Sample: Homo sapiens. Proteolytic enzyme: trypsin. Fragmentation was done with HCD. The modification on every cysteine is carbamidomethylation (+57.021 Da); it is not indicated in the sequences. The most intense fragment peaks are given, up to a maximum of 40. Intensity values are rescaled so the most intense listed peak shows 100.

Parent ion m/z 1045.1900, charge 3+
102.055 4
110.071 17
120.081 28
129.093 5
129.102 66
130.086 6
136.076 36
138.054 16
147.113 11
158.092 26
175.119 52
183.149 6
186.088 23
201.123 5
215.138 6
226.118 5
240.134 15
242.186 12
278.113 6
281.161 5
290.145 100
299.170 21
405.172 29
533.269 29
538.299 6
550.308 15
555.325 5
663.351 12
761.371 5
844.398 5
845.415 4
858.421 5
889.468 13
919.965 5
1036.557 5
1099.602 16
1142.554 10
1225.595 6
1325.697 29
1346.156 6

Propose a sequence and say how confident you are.
1. NALKQETEVELYNEFPEPIKLDKN[Deamidated]DR (fairly confident)

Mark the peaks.
imm E = 102.055, imm F = 120.081, imm Y = 136.076, a2 = 158.092, y1 = 175.119, b2 = 186.088, internal-LK = 242.186, internal-YN = 278.113, b3-18 = 281.161, y2 = 290.145, b3 = 299.170, y3 = 405.172, y4 = 533.269, b5-17 = 538.299, y9^2 = 550.308, b5 = 555.325, y11^2 = 663.351, y6 = 761.371, y14^2 = 858.421, y7 = 889.468, y9 = 1099.602, b10 = 1142.554, y20^2 = 1225.595, y11 = 1325.697

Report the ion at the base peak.
Peak at m/z 290.145, assigned y2: the last 2 residues (DR), charge 1+.

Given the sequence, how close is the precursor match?
Taking 1045.1945 as the calculated m/z, the error equals -4.3 ppm.

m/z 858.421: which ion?
The peak at m/z 858.421 is y14^2: the last 14 residues (NEFPEPIKLDKNDR), charge 2+.

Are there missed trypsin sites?
3, after K4, K20 and K23.